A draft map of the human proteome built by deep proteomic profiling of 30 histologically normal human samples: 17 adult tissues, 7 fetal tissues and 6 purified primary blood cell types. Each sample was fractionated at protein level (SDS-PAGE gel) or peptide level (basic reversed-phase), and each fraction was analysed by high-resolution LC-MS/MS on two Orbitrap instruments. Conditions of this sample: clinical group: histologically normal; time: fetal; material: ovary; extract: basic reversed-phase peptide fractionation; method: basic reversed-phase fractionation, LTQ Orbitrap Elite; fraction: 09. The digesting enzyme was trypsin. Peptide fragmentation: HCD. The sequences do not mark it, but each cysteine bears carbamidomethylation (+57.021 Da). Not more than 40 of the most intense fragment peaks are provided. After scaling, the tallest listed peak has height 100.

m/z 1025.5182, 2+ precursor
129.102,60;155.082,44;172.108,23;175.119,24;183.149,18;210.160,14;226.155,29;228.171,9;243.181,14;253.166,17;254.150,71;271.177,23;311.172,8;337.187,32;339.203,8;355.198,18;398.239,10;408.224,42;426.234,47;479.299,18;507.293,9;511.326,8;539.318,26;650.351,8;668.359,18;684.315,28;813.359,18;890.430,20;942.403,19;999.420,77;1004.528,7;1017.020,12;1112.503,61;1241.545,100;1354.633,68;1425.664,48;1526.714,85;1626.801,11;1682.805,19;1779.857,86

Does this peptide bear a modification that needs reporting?
Yes - carbamylation on the N-terminus.

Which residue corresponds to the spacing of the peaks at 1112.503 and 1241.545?
The difference is 129.042, which corresponds to glutamate (E), residue mass 129.043.

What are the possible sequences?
{"(carb)-KVPGVTAIELGEETCTFR": "99%"}

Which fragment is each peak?
y_10 at 1241.545, y_16 at 1779.857, y_13 at 1526.714, y_8 at 999.420, b_2-17 at 254.150, y_11 at 1354.633, y_9 at 1112.503, y_12 at 1425.664, internal PGVTA at 426.234, internal PG at 155.082, b_4-17 at 408.224, y_5 at 684.315, internal PGVTAI at 539.318, y_1 at 175.119, b_2 at 271.177, b_1 at 172.108, y_16^2+ at 890.430, y_15 at 1682.805, y_7 at 942.403, y_6 at 813.359, internal PGVT at 355.198, b_2-18 at 253.166, a_2 at 243.181, b_5-17 at 507.293

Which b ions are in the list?
b1 and b2.

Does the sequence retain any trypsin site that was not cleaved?
1 missed, following K1.

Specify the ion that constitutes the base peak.
The peak at m/z 1241.545 comes from y_10, that is, the last 10 residues (ELGEETCTFR), charge 1+.

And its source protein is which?
RNA-binding protein FXR2 (FXR2, P51116), residues 256 to 273.